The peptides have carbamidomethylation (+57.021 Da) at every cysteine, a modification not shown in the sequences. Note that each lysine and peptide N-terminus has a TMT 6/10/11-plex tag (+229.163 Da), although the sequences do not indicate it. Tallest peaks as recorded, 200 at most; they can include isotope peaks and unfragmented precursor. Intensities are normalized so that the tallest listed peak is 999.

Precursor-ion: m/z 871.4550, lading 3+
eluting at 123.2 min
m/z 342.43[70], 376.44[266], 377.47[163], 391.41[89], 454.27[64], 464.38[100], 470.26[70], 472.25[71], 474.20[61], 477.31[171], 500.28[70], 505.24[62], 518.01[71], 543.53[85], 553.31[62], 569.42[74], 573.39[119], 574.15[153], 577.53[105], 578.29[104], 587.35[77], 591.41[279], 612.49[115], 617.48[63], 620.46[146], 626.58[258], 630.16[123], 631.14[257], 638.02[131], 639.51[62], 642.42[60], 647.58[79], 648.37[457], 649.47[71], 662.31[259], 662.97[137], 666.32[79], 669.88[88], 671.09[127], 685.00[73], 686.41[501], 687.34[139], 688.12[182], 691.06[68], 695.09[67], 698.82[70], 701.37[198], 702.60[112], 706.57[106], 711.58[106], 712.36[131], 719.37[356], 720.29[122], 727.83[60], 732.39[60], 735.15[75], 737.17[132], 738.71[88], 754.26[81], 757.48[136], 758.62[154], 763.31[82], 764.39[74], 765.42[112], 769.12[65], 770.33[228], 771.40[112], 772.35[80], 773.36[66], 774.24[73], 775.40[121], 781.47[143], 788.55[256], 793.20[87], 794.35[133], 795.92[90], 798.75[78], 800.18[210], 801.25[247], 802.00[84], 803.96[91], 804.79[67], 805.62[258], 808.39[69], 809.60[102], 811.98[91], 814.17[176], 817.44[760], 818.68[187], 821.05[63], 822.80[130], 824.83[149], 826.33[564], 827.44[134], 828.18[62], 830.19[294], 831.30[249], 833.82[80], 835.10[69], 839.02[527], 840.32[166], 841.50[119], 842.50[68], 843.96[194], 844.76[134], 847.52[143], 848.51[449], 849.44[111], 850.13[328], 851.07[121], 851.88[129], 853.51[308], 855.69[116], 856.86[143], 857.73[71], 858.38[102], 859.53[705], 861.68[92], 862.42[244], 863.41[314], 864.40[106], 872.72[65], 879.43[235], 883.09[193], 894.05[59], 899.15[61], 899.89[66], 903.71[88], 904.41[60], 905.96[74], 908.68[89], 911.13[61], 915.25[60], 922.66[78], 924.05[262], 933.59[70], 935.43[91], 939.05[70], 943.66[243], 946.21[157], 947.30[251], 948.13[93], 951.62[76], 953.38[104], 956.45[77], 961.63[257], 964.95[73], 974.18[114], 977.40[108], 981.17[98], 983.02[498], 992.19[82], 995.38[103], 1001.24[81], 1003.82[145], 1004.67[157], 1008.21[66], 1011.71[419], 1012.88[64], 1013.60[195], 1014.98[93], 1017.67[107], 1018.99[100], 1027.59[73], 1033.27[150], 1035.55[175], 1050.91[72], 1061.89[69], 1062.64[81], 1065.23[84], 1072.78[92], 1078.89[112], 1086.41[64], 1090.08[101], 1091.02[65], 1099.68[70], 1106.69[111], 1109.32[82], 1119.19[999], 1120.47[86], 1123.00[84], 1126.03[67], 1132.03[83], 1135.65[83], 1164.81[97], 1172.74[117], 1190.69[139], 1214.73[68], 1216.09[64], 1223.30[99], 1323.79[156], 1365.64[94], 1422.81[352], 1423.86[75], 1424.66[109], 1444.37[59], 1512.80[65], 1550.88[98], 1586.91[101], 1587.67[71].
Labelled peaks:
- b13-H2O^2+, 817.44
- b13^2+, 826.33
- b4, 686.41
- b16^2+, 983.02
- y4, 648.37
- y6, 848.51
- b17^2+, 1011.71
- y5, 719.37
- b11, 1422.81
- y3, 591.41
- y1, 376.44
- b10^2+, 662.31
- y7, 961.63
- y17^2+, 1013.60
- b14^2+, 883.09
- y2, 477.31
- b10, 1323.79
- y9, 1190.69
- b4 M+1, 687.34
- y5 M+1, 720.29
- y6 M+1, 849.44
- b12, 1550.88
- y8, 1062.64
- b3, 587.35
- b11 M+1, 1423.86
- b3-H2O, 569.42
- y4 M+1, 649.47
- b6, 933.59
- b2, 474.20
First choice: FPLVSCDGM(+15.99)AVQTIEAGNTK - 0.99
Error: +1.5 ppm
Intensity explained: 25%
Bonds covered: 14 of 19
Observed mass: 2611.343 Da
Stretches of unproven order: F1-P2, S5-C6, D7-A10

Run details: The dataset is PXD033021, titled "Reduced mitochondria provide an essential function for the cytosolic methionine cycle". The biological material was derived from Paratrimastix pyriformis. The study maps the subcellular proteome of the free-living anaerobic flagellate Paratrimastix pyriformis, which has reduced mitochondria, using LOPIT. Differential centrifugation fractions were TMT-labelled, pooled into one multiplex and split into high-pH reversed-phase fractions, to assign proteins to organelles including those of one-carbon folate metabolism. Cleavage enzyme: trypsin. The fragmentation method was CID, and the measurements were made on Orbitrap Fusion. Fragment tolerance: 0.5 m/z.